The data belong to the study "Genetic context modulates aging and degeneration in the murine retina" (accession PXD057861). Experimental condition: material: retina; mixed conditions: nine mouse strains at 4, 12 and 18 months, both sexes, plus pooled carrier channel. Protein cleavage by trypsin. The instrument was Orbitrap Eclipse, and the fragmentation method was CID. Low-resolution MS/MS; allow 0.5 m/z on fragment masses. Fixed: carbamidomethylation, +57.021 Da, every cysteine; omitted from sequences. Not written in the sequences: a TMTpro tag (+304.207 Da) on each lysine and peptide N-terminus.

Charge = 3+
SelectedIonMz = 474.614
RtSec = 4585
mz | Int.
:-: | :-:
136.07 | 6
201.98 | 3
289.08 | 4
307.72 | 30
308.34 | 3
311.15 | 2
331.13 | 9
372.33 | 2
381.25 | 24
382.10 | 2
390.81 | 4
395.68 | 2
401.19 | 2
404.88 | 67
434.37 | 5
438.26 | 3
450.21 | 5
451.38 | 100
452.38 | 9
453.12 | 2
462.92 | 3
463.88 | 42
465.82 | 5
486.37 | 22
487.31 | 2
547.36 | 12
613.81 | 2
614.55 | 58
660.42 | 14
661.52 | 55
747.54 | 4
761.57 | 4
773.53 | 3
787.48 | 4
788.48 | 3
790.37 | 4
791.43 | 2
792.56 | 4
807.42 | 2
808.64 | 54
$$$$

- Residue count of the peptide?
  Peptide length = 7 residues.

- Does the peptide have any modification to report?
  No modifications to list.

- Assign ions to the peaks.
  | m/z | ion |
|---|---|
| 451.38 | y1 +K |
| 614.55 | y2 +Y |
| 307.72 | y2^2 |
| 761.57 | y3 +F |
| 381.25 | y3^2 |
| 661.52 | b4 |
| 331.13 | b4^2 |
| 808.64 | b5 +F |
| 404.88 | b5^2 |
| 486.37 | b6^2 +Y |
| 434.37 | y1-NH3 |
| 136.07 | Y immonium |
| 452.38 | y1+i |

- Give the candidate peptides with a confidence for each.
  GELGFYK (90%)

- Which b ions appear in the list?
  b4, b5 and b6.